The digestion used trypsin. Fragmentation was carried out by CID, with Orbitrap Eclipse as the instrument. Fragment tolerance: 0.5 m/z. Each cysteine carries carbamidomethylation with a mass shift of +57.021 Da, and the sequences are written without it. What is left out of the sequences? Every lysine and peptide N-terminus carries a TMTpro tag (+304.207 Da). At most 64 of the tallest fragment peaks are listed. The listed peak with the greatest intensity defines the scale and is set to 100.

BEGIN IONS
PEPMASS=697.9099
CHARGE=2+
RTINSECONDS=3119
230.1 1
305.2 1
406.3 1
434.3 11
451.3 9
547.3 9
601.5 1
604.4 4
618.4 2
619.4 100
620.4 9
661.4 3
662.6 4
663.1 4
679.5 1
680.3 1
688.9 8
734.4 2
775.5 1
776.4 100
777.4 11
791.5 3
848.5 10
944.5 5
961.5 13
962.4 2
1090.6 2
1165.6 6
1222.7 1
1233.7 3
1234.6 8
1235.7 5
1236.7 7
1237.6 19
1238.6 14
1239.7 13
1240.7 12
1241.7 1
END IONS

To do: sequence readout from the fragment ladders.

In neutral form, the 2+ precursor at m/z 697.9099 has a mass of 1393.805 Da.

y series, read from the C-terminus, starting from water plus a proton (19.018):
y1 451.3: +432.3 = K(+304.21)
y3 619.4: +168.1 = a mass that would fit A + P
y4 734.4: +115.0 = D
y5 791.5: +57.1 = G
y6 848.5: +57.0 = G
y7 961.5: +113.0 = L/I
Last y ion to MH+: 433.3 = E with the terminal +304.21

b series, N-terminal residue first, counted from a proton (1.007):
b1 434.3: +433.3 = E with the terminal +304.21
b2 547.3: +113.0 = L/I
b3 604.4: +57.1 = G
b4 661.4: +57.0 = G
b5 776.4: +115.0 = D
What is left from the last b ion to MH+ less water: 600.4 = residues not identified by this step

From these steps alone: ELGGD<gap 168.1>K. L stands for leucine or isoleucine, which have the same mass.

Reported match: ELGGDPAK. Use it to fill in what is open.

The gap of 168.1 is PA, calculated 168.090.
The peptide's calculated mass is 1393.806 Da.

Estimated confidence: 99%
Peak assignments: a1 at 406.3, b1 at 434.3, y1 at 451.3, b2 at 547.3, y3-H2O at 601.5, b3 at 604.4, y3 at 619.4, y3 M+1 at 620.4, b4 at 661.4, parent-H2O++ at 688.9, y4 at 734.4, b5 at 776.4, b5 M+1 at 777.4, y5 at 791.5, y6 at 848.5, y7 at 961.5, y7 M+1 at 962.4